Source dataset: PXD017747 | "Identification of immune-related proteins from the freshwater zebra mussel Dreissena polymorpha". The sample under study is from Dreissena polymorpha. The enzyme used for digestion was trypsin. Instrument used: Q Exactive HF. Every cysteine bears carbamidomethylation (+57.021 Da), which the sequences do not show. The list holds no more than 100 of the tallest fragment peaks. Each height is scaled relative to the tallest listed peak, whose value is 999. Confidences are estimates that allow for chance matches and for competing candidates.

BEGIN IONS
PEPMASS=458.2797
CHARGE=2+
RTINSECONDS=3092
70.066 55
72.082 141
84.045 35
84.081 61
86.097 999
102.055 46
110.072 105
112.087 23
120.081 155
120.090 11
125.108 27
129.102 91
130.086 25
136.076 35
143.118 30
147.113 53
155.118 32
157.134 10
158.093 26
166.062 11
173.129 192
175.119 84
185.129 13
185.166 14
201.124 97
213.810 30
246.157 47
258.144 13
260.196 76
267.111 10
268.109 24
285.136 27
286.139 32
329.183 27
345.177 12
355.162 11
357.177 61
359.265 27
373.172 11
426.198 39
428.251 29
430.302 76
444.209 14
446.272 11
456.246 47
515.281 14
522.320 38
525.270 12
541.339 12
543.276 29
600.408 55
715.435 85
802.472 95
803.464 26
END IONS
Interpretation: ISDNLILK
Reliability: 99%
Modified residues: none; Formula: C41H74N10O13; Share of listed intensity explained: 57%; Backbone bonds with an ion: 6 of 7; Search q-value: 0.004; Source protein: Delta-1-pyrroline-5-carboxylate synthase (DPMN_165138, A0A9D4EWJ9); Measured neutral mass: 914.545 Da; Order not shown by the fragments: N4-L5
Assigned peaks:
147.113  y1
260.196  y2
600.408  y5
715.435  y6
802.472  y7
201.124  b2
543.276  b5
129.102  y1-H2O
130.086  y1-NH3
525.270  b5-H2O
173.129  a2
515.281  a5
456.246  int(DNLI)
84.081  immonium K-NH3
86.097  immonium L/I